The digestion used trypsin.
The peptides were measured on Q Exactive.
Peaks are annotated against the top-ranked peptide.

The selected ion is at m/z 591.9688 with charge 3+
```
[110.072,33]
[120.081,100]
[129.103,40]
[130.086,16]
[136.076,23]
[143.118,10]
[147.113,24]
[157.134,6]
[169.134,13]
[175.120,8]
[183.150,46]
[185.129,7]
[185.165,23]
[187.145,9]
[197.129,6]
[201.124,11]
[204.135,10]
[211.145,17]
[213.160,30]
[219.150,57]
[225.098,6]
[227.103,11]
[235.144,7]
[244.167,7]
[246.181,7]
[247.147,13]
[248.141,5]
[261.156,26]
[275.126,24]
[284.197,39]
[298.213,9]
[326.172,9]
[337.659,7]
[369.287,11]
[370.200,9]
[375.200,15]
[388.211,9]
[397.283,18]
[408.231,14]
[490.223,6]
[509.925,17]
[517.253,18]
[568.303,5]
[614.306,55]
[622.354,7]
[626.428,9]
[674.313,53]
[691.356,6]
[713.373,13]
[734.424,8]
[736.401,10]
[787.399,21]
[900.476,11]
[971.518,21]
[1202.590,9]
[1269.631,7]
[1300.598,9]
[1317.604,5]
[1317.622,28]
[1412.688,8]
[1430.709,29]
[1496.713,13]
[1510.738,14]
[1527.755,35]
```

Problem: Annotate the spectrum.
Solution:
110.072 immonium H
120.081 immonium F
129.103 y_1-H2O+
130.086 y_1-NH3+
147.113 y_1+
183.150 int PL-CO
204.135 y_2+
211.145 int PL
219.150 a_2+
247.147 b_2+
261.156 y_3+
326.172 int PLD
408.231 y_4+
509.925 y_14+++
622.354 y_6+
736.401 y_7+
787.399 b_7+
1202.590 y_11+
1300.598 y_12-NH3+
1317.622 y_12+
1412.688 y_13-H2O+
1430.709 y_13+
1496.713 b_13-NH3+
1510.738 y_14-NH3+
1527.755 y_14+

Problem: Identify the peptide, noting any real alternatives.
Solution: VFPLDTNNHNTLFGGK (confidence 99%)